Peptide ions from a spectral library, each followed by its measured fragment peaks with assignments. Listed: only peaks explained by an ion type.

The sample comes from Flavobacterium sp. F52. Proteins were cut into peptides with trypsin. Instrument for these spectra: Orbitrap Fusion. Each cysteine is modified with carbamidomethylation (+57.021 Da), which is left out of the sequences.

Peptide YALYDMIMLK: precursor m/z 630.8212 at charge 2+
235.112 174 b2
260.197 185 y2
348.194 140 b3
360.157 80 internal DMI
391.236 183 y3
392.181 235 internal LYD
410.136 135 internal YDM
491.201 89 internal DMIM
505.264 81 y8-NH3(2+)
523.222 167 internal LYDM
540.292 207 y9-H2O(2+)
622.301 120 parent-NH3(2+)
635.358 121 y5
750.386 743 y6
913.448 999 y7
1026.540 361 y8
1097.572 158 y9
ID confidence: 0.99